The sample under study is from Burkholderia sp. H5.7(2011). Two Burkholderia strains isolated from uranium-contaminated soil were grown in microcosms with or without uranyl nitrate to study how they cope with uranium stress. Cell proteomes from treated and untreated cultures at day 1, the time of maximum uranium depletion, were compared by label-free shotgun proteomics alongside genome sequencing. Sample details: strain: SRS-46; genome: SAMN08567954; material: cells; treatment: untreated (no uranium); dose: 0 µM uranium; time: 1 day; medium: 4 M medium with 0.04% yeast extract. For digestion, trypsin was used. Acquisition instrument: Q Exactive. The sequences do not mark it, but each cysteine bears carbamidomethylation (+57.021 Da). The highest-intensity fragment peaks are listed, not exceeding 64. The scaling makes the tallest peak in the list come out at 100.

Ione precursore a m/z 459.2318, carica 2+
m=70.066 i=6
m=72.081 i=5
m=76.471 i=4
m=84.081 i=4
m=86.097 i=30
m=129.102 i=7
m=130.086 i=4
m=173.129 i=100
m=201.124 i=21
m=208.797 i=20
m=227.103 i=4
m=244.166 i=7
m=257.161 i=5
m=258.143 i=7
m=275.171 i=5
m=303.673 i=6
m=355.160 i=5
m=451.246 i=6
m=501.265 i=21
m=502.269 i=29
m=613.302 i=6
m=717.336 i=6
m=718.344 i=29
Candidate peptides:
1. SLSEPEQK (prob. 0.90)
Chemical formula: C38H64N10O16 | Calculated monoisotopic mass: 916.4502 Da | Mass error: -1.2 ppm | Backbone bonds with an ion: 3 of 7 | Precursor neutral mass: 916.449 Da | Residues whose order the peaks leave open: S1-L2, S3-E4, P5-E6, Q7-K8
Peaks accounted for: 173.129 = a2; 86.097 = Imm-L/I; 501.265 = y4; 201.124 = b2; 129.102 = y1-18; 258.143 = y2-17; 70.066 = Imm-P; 717.336 = y6; 355.160 = internal PEQ; 275.171 = y2; 257.161 = y2-18; 227.103 = internal EP; 84.081 = Imm-K-17; 130.086 = y1-17